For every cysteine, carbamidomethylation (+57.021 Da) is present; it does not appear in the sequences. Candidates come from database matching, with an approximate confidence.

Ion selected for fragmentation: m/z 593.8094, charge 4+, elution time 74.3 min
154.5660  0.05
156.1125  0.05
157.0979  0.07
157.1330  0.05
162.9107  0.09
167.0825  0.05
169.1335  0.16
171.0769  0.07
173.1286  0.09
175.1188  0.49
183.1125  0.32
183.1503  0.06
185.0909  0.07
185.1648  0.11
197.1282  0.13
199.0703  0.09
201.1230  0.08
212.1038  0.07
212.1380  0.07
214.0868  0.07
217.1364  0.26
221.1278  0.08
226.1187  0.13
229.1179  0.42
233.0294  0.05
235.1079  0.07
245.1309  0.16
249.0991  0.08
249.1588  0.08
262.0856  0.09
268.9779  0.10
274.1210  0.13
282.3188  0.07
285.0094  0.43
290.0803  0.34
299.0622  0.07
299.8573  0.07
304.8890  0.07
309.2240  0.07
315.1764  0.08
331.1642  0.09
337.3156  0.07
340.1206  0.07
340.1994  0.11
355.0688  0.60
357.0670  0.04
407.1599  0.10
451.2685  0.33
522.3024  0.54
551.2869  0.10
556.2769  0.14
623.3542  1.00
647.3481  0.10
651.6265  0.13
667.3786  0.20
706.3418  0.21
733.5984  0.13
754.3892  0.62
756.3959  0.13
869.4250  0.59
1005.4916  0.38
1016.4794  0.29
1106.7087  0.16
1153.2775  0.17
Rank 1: GVKDAHGGKVNPPVFDMTAYLR
Match confidence: good
Modifications: none
Formula: C106H166N30O30S
Calculated monoisotopic mass: 2371.2107 Da
Precursor mass error: -0.9 ppm
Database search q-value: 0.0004
Order not fixed by the main ion series: G1-V2, K3-V14, Y20-L21
Interpreted peaks:
623.3542,y5
754.3892,y6
869.4250,y7
522.3024,y4
175.1188,y1
451.2685,y3
1016.4794,y8
556.2769,int PPVFD
157.0979,b2

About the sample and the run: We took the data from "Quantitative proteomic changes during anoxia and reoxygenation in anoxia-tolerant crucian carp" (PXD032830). Experimental condition: organism: Carassius carassius. The protease used was trypsin. Source instrument: Q Exactive.